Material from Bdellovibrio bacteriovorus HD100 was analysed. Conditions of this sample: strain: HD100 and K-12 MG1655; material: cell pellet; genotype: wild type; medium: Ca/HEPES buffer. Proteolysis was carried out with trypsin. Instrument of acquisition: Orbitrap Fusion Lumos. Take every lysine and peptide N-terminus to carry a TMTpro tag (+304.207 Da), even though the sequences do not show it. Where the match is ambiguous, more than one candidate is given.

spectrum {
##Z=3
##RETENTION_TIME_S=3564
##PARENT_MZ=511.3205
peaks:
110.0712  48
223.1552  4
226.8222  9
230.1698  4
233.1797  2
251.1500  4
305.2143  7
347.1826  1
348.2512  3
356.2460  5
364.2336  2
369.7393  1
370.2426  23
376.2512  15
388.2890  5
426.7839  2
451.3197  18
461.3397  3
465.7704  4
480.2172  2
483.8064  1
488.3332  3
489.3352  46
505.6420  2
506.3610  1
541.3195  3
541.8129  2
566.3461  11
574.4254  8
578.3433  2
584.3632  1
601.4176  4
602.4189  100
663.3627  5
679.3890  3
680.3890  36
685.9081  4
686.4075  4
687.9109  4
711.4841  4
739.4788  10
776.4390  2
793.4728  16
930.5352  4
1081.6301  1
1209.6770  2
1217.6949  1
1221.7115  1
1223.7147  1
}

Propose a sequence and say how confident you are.
1) ALLHINDK (confident, 99%)

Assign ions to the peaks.
110.07  immonium H
223.16  int LH-CO
251.15  int LH
305.21  cleaved tag
364.23  int LLH
370.24  b4++
376.25  b1
426.78  b5++
451.32  y1
461.34  a2
465.77  y5++
480.22  int HIND
483.81  b6++
489.34  b2
505.64  parent-NH3+++
541.32  b7++
566.35  y2
574.43  a3
602.42  b3
663.36  y3-NH3
680.39  y3
711.48  a4
739.48  b4
776.44  y4-NH3
793.47  y4
930.54  y5
1081.63  b7

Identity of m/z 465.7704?
That's y5++ at m/z 465.7704, in other words the last 5 residues (HINDK), charge 2+.

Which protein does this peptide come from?
diguanylate cyclase (Bd3125, Q6MIM9), residues 466 to 473.

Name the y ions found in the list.
y1, y2, y3, y4 and y5.